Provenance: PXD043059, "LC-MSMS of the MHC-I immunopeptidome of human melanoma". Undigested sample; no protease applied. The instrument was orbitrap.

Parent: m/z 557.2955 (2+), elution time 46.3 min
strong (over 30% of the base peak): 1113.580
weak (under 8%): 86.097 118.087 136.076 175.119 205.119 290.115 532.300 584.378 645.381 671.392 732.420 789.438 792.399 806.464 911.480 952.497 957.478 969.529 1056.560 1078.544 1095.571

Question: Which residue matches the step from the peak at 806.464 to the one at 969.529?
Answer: Gap: 163.065 | Match: tyrosine (Y) | Residue mass: 163.063

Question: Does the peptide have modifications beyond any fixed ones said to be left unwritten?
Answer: None to report.

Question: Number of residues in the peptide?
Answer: Length: 10 residues.

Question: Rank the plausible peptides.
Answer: {"GSYGSLARFR": 0.99}

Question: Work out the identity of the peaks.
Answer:
175.119 → y1
806.464 → y7
969.529 → y8
1056.560 → y9
792.399 → b8
532.300 → y4-NH3
645.381 → y5-NH3
732.420 → y6-NH3
789.438 → y7-NH3
952.497 → y8-NH3
290.115 → b3-H2O
1113.580 → parent
86.097 → imm. L/I
136.076 → imm. Y

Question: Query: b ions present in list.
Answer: b8.